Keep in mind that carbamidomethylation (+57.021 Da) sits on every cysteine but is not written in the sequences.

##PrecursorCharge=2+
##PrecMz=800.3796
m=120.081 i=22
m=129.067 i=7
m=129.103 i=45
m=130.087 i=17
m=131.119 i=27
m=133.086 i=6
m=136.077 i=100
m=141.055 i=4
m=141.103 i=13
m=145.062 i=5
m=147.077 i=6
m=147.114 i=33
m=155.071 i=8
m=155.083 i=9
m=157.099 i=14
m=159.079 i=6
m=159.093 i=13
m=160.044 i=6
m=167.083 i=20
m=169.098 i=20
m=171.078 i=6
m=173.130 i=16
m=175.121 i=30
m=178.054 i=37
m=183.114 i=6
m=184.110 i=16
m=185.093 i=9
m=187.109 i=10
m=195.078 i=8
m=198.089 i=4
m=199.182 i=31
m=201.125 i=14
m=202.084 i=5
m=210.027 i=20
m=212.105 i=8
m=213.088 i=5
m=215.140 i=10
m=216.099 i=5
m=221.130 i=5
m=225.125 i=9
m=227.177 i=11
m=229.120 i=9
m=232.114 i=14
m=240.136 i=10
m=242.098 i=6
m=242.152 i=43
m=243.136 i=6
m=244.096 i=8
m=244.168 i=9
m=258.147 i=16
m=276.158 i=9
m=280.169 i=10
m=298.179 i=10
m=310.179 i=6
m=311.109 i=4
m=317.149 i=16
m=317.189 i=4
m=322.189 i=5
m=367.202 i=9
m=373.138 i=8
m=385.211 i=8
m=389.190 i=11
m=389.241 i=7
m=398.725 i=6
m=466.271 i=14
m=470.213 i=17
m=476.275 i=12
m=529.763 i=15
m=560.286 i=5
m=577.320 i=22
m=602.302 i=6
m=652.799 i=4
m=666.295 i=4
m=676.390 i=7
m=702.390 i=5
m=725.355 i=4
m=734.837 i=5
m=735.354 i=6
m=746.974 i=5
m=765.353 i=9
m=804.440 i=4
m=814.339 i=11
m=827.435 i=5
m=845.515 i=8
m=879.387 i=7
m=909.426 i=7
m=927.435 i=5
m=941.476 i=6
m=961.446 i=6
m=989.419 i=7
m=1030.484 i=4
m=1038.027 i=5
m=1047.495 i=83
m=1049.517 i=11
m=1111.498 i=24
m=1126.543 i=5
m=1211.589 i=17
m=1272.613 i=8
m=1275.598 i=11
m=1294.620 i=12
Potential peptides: {"IQM(+15.99)YDEQVTSLEK": "secure, 99%"}
Modified residues: oxidation on M3
Precursor mass error: -3.2 ppm
Protein's organism: Homo sapiens
Identified fragments:
| m/z | ion |
|---|---|
| 129.103 | y1-H2O |
| 130.087 | y1-NH3 |
| 136.077 | Imm-Y |
| 147.114 | y1 |
| 225.125 | b2-NH3 |
| 242.152 | b2 |
| 258.147 | y2-H2O |
| 276.158 | y2 |
| 373.138 | int DEQ |
| 389.190 | b3 |
| 389.241 | y3 |
| 476.275 | y4 |
| 577.320 | y5 |
| 676.390 | y6 |
| 734.837 | y12-H2O++ |
| 804.440 | y7 |
| 1211.589 | y10 |
| 1294.620 | y11-CH4SO |

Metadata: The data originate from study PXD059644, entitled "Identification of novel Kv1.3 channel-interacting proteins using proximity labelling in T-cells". Sample source (organism): Homo sapiens. Sample details: strain: Jurkat clone E6-1; material: cells; medium: RPMI-1640 with 10% FBS. Proteolytic enzyme: trypsin. What were the spectra measured on? Q Exactive. The peak lists were processed by MaxQuant, which moves fragments of known charge to their 1+ m/z.